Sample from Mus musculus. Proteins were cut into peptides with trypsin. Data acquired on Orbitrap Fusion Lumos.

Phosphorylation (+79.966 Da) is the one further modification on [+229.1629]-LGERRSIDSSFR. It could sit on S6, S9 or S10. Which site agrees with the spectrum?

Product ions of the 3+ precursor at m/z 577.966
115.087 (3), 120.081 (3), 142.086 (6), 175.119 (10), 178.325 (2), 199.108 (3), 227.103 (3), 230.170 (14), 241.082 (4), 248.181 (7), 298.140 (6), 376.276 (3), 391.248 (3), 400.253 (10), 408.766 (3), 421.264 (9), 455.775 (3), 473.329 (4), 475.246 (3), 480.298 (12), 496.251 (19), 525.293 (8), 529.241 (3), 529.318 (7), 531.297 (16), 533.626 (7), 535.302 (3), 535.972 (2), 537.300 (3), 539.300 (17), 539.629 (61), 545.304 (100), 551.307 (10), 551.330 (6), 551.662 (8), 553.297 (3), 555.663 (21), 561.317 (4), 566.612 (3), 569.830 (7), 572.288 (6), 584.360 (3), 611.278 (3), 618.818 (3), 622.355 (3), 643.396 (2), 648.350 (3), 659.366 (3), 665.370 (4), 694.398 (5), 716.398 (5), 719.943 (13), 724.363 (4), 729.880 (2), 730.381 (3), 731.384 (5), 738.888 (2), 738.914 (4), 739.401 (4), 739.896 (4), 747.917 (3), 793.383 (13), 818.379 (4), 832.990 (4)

There is a fit between y4 at 496.251, b8++ at 618.818 and y6 at 724.363 and S6, and none between y4 at 496.251, b8++ at 618.818 and y6 at 724.363 and S9. Ion evidence (y4 at 496.251, b8++ at 618.818 and y6 at 724.363) fits S6, not S10. [+229.1629]-LGERRS[+79.9663]IDSSFR, modified at S6.

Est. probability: 99%
Fragment annotation:
m/z 175.119: y1
m/z 496.251: y4
m/z 611.278: y5
m/z 724.363: y6
m/z 529.318: b3
m/z 421.264: b5++
m/z 618.818: b8++
m/z 793.383: y7-H3PO4
m/z 475.246: y8-H3PO4++
m/z 553.297: y9-H3PO4++
m/z 455.775: b6-H3PO4++
m/z 569.830: b8-H3PO4++
m/z 545.304: precursor-H3PO4+++
m/z 572.288: precursor-NH3+++
m/z 120.081: immonium F
m/z 230.170: cleaved tag